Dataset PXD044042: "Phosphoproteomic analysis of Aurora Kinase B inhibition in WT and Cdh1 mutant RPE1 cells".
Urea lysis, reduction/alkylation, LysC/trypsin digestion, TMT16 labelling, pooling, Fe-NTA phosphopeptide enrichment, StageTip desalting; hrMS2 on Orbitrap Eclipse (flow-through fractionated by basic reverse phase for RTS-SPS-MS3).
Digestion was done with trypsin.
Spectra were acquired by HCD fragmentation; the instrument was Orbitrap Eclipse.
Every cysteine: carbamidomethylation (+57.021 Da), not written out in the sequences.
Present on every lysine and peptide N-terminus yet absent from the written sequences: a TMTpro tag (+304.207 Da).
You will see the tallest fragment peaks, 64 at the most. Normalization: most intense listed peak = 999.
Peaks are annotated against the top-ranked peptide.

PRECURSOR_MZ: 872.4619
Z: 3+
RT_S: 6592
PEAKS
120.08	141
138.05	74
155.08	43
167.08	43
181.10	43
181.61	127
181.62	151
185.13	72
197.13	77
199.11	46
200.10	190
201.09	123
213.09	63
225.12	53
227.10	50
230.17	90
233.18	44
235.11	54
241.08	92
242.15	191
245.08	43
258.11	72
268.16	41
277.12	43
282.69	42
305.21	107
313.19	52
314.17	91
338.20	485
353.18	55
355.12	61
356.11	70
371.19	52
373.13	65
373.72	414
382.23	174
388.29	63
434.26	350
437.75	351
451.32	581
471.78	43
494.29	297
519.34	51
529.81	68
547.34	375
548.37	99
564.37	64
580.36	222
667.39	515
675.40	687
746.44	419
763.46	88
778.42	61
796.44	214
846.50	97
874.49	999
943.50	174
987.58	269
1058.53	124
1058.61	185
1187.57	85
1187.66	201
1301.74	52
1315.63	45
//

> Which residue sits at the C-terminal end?
It is lysine (K).

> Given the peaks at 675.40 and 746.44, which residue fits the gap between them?
The observed gap, 71.04, agrees with the residue mass of alanine (A), 71.04.

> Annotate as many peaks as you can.
120.08 → immonium F
185.13 → IA internal
200.10 → QA internal
201.09 → AE internal
242.15 → LQ internal
245.08 → ED internal
258.11 → QE internal
277.12 → FE internal
305.21 → cleaved tag
313.19 → LQA internal
314.17 → IAE internal
353.18 → ELQ-H2O internal
355.12 → QED-H2O internal
371.19 → ELQ internal
373.13 → QED internal
434.26 → b1+
451.32 → y1+
519.34 → a2+
547.34 → b2+
580.36 → y2+
667.39 → y3+
675.40 → b3+
746.44 → b4+
778.42 → y4-H2O+
796.44 → y4+
846.50 → a5+
874.49 → b5+
943.50 → y5+
987.58 → b6+
1058.53 → y6+
1058.61 → b7+
1187.57 → y7+
1187.66 → b8+
1315.63 → y8+

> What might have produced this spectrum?
* ELQAQIAELQEDFESEK 0.99

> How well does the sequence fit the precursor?
Computed m/z 872.4614, giving +0.6 ppm error.